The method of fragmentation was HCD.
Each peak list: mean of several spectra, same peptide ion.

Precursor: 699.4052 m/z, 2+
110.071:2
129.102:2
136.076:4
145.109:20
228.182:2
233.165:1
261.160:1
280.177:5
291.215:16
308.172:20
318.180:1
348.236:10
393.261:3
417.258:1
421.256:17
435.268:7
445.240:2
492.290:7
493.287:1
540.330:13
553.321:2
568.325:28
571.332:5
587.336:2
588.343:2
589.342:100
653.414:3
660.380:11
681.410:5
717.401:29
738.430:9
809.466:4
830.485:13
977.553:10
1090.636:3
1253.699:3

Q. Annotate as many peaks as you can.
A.
y(1) 291.215
y(2) 348.236
y(3) 435.268
y(4) 492.290
y(5) 589.342
y(6) 660.380
y(7) 717.401
y(8) 830.485
y(9) 977.553
y(10) 1090.636
b(1) 308.172
b(2) 421.256
b(3) 568.325
b(4) 681.410
b(5) 738.430
b(6) 809.466
y(3)-H2O 417.258
y(5)-H2O 571.332
a(1) 280.177
a(2) 393.261
a(3) 540.330
a(4) 653.414
internal-IF-CO 233.165
internal-IF 261.160
internal-FLG 318.180
imm. Y 136.076
whole tag 145.109
y(4) M+1 493.287

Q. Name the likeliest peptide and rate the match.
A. [iTRAQ4plex]-YIFLGAPGSGK[iTRAQ4plex]
Match probability: 99%
Lower-ranked matches: none found

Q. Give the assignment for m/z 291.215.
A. Ion: y(1). m/z: 291.215. Corresponds to the last residue (K), charge 1+.